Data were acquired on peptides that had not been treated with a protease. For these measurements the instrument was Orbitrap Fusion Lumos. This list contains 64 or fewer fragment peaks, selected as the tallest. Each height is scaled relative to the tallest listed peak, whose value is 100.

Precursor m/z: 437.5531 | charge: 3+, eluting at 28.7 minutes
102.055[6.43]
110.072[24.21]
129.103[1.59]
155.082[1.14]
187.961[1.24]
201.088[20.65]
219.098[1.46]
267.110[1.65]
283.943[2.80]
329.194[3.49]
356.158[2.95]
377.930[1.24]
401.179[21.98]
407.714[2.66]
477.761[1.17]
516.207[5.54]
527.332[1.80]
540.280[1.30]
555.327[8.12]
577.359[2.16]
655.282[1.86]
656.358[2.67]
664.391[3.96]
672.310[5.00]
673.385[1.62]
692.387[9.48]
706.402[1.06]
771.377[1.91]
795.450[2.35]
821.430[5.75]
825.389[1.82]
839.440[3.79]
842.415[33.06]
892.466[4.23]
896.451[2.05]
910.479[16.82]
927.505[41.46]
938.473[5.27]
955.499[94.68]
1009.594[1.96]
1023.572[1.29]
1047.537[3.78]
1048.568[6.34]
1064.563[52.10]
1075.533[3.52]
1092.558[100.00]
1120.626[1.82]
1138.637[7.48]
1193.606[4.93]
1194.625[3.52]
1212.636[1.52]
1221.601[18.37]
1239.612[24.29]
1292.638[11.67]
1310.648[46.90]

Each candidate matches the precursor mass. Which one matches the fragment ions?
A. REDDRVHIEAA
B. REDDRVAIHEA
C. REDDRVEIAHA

The answer is B. Ion matches (b and y): 8 for A, 13 for B and 8 for C.

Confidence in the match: almost certain
Peak labels: {"102.055": "imm(E)", "110.072": "imm(H)", "201.088": "y2-H2O", "219.098": "y2", "267.110": "internal-HE", "356.158": "y3", "401.179": "b3", "516.207": "b4", "540.280": "y5", "655.282": "b5-NH3", "672.310": "b5", "771.377": "b6", "795.450": "y7", "825.389": "b7-NH3", "842.415": "b7", "892.466": "y8-H2O", "910.479": "y8", "927.505": "a8", "938.473": "b8-NH3", "955.499": "b8", "1064.563": "a9", "1075.533": "b9-NH3", "1092.558": "b9", "1193.606": "a10", "1221.601": "b10", "1310.648": "prec"}